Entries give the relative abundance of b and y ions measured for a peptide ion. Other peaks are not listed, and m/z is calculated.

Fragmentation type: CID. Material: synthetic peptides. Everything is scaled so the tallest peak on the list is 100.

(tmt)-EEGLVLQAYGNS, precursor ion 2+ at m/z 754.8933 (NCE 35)
BEGIN PEAKS
220.093, 1 = y2
277.114, 8 = y3
359.213, 5 = b1
440.178, 28 = y4
488.255, 5 = b2
511.215, 38 = y5
545.277, 6 = b3
639.273, 35 = y6
658.361, 65 = b4
757.429, 13 = b5
851.426, 11 = y8
870.513, 66 = b6
998.572, 100 = b7
1021.531, 3 = y10
1069.609, 92 = b8
1150.574, 1 = y11
1232.672, 52 = b9
1289.694, 19 = b10
END PEAKS

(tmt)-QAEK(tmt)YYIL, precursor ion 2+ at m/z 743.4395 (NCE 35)
BEGIN PEAKS
358.229, 6 = b1
429.266, 2 = b2
458.287, 8 = b4(2+)
539.818, 24 = b5(2+)
558.308, 7 = b3
621.350, 100 = b6(2+)
677.892, 57 = b7(2+)
915.566, 1 = b4
928.570, 7 = y5
1057.613, 3 = y6
1078.630, 1 = b5
1128.650, 8 = y7
1241.693, 1 = b6
END PEAKS

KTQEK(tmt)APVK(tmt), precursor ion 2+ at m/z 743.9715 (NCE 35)
BEGIN PEAKS
230.150, 45 = b2
244.129, 1 = b4(2+)
322.221, 3 = y4(2+)
358.208, 3 = b3
376.276, 100 = y1
422.758, 4 = b5(2+)
458.277, 9 = b6(2+)
475.344, 8 = y2
487.251, 8 = b4
500.850, 17 = y5(2+)
556.337, 63 = b8(2+)
565.371, 31 = y6(2+)
572.397, 34 = y3
629.400, 22 = y7(2+)
643.434, 63 = y4
679.924, 48 = y8(2+)
844.509, 9 = b5
915.546, 47 = b6
1000.692, 6 = y5
1012.599, 7 = b7
1111.667, 36 = b8
1129.734, 12 = y6
1257.793, 28 = y7
END PEAKS

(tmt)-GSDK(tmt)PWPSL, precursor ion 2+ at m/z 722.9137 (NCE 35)
BEGIN PEAKS
287.192, 2 = b1
316.187, 9 = y3
374.224, 3 = b2
423.758, 11 = b4(2+)
472.284, 6 = b5(2+)
489.251, 100 = b3
502.266, 2 = y4
565.324, 92 = b6(2+)
599.319, 5 = y5
613.850, 11 = b7(2+)
657.366, 28 = b8(2+)
846.509, 17 = b4
943.561, 2 = b5
956.577, 74 = y6
1071.604, 1 = y7
1129.641, 15 = b6
1158.636, 2 = y8
END PEAKS

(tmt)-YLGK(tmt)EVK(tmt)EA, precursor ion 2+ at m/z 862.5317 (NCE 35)
BEGIN PEAKS
393.234, 13 = b1
460.802, 1 = b4(2+)
506.318, 9 = b2
525.323, 4 = b5(2+)
563.339, 3 = b3
574.858, 4 = b6(2+)
576.355, 14 = y3
581.366, 3 = y6(2+)
609.877, 8 = y7(2+)
666.419, 19 = y8(2+)
675.424, 20 = y4
753.487, 57 = b7(2+)
804.466, 31 = y5
818.008, 100 = b8(2+)
920.597, 9 = b4
1049.640, 23 = b5
1148.708, 13 = b6
1161.724, 4 = y6
1218.746, 22 = y7
1331.830, 16 = y8
END PEAKS

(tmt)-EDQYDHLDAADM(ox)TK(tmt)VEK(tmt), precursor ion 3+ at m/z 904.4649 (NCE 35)
BEGIN PEAKS
359.213, 14 = b1
376.276, 34 = y1
474.240, 41 = b2
481.326, 3 = y4(2+)
505.318, 14 = y2
509.227, 10 = b6(2+)
531.850, 7 = y5(2+)
565.769, 3 = b7(2+)
602.298, 14 = b3
604.387, 21 = y3
605.367, 79 = y6(2+)
623.283, 14 = b8(2+)
658.801, 28 = b9(2+)
662.881, 7 = y7(2+)
694.320, 10 = b10(2+)
698.400, 7 = y8(2+)
733.918, 59 = y9(2+)
751.833, 21 = b11(2+)
765.362, 14 = b4
791.432, 24 = y10(2+)
825.351, 31 = b12(2+)
847.974, 14 = y11(2+)
875.875, 21 = b13(2+)
880.389, 100 = b5
916.503, 59 = y12(2+)
961.645, 10 = y4
1017.448, 10 = b6
1054.504, 17 = b14(2+)
1055.548, 10 = y14(2+)
1104.038, 28 = b15(2+)
1119.578, 31 = y15(2+)
1130.532, 14 = b7
1168.559, 28 = b16(2+)
1177.091, 21 = y16(2+)
1209.728, 10 = y6
1245.558, 66 = b8
1316.596, 3 = b9
1324.755, 7 = y7
1387.633, 3 = b10
1466.829, 3 = y9
1502.660, 41 = b11
1649.695, 17 = b12
END PEAKS

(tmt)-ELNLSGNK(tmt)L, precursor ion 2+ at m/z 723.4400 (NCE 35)
BEGIN PEAKS
359.213, 34 = b1
472.297, 19 = b2
487.795, 9 = y7(2+)
489.360, 13 = y2
544.337, 2 = y8(2+)
586.340, 41 = b3
603.403, 7 = y3
657.893, 100 = b8(2+)
660.424, 27 = y4
699.424, 30 = b4
747.456, 49 = y5
786.456, 16 = b5
843.477, 7 = b6
860.540, 23 = y6
957.520, 14 = b7
974.583, 38 = y7
1087.667, 29 = y8
END PEAKS